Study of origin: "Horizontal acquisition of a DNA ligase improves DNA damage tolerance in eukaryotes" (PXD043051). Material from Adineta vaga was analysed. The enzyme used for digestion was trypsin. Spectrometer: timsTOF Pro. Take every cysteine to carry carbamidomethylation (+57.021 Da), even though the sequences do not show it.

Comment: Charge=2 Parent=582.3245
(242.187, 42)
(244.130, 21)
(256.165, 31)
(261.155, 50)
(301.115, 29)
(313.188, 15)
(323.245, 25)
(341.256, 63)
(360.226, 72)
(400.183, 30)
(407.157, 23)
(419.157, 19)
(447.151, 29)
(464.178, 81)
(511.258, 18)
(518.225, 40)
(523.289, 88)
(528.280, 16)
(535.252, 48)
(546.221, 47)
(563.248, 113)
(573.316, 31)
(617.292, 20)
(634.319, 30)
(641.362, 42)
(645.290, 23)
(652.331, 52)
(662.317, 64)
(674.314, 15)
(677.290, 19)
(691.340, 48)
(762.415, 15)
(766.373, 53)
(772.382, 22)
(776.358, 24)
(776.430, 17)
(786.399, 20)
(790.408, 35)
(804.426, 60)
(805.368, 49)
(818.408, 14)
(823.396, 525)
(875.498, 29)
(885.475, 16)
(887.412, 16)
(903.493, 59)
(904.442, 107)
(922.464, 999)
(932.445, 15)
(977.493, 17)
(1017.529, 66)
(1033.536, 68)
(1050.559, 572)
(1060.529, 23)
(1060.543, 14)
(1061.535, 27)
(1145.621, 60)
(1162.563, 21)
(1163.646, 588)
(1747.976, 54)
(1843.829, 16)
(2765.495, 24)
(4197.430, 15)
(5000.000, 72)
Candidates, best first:
* IKVGNEYVNK	99%
Molecular formula: C52H86N14O16
Calculated mass: 1162.6346 Da
Error: -0.2 ppm
Cleavages seen: 9 of 9
Precursor neutral mass: 1162.634 Da
Order not fixed by the main ion series: none
Peak identities: {"242.187": "b2+", "244.130": "y2-NH3+", "261.155": "y2+", "301.115": "int. GNE", "323.245": "b3-H2O+", "341.256": "b3+", "360.226": "y3+", "400.183": "int. VGNE", "407.157": "int. NEY", "464.178": "int. GNEY", "523.289": "y4+", "573.316": "precursor-H2O++", "634.319": "y5-H2O+", "641.362": "b6+", "652.331": "y5+", "766.373": "y6+", "776.430": "a7+", "804.426": "b7+", "823.396": "y7+", "875.498": "a8+", "903.493": "b8+", "922.464": "y8+", "1017.529": "b9+", "1033.536": "y9-NH3+", "1050.559": "y9+", "1163.646": "precursor+"}